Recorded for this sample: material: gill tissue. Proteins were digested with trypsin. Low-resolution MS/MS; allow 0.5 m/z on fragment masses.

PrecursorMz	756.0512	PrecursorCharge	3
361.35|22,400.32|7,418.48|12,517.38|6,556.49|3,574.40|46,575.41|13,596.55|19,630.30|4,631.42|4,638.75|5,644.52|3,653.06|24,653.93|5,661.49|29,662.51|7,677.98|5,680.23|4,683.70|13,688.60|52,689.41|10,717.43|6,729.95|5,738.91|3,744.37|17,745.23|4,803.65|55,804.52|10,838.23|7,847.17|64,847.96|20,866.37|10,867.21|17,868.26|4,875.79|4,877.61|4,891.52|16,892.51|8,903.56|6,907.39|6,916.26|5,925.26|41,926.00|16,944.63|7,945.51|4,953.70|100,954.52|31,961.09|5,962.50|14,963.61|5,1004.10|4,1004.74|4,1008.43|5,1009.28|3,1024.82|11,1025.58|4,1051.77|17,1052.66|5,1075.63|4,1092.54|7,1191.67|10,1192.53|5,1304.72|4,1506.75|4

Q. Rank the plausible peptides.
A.
1. VTQDADNYGQVLAMVSGVGTIK (secure)

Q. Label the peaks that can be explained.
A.
361.35,y3
400.32,y4-H2O
418.48,y4
517.38,y5
556.49,y6-H2O
574.40,y6
575.41,y6 isotope
596.55,b11 2+
630.30,b6
653.06,b12 2+
661.49,y7
662.51,y7 isotope
688.60,b13 2+
744.37,b7
745.23,b7 isotope
803.65,b15 2+
847.17,b16 2+
866.37,b17-H2O 2+
891.52,y9
892.51,y9 isotope
907.39,b8
925.26,b18 2+
953.70,b19 2+
962.50,y10
963.61,y10 isotope
1004.10,b20 2+
1024.82,y20-H2O 2+
1051.77,b21-H2O 2+
1092.54,b10
1191.67,b11
1192.53,b11 isotope
1304.72,b12
1506.75,b14

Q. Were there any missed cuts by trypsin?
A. Count: 0.

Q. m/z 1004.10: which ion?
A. m/z 1004.10 corresponds to b20 2+, i.e. the first 20 residues (VTQDADNYGQVLAMVSGVGT), charge 2+.

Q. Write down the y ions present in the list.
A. y3, y4, y5, y6, y7, y9 and y10.